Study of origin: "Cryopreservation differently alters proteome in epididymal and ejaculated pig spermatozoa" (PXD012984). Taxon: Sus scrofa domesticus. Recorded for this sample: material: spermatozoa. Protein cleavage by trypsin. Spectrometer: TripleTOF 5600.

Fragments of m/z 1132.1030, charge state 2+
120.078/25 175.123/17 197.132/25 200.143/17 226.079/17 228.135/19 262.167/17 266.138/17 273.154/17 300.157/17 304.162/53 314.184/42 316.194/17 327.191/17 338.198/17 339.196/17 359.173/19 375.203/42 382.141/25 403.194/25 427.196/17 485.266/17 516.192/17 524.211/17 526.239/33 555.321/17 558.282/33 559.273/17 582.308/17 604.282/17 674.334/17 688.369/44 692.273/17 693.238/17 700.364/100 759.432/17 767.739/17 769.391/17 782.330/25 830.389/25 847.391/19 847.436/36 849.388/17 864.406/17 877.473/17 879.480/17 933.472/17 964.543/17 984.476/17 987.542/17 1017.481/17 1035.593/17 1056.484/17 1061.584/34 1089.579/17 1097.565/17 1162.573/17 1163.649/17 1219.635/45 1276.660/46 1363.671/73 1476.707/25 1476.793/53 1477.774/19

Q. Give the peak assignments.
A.
mz,ion
304.16,y2 +ER
700.36,y6
847.44,y7 +F
1219.64,y11
1276.66,y12 +G
1363.67,y13 +S
1476.79,y14 +L
228.14,b2 +NL
375.20,b3 +F
688.37,b6 +AEI
987.54,b9 +VLS
200.14,a2
300.16,int(GLE)
120.08,Imm-F

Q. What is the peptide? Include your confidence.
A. NLFAEIVLSGGTTLFPGLEER
Match confidence: firm

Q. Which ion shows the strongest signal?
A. What appears at m/z 700.364 is y6, namely the last 6 residues (PGLEER), charge 1+.

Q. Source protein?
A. Actin related protein T1 (LOC100154405, A0A8D1MGS4), residues 294 to 314; the same sequence is also encoded elsewhere (other genes: 1).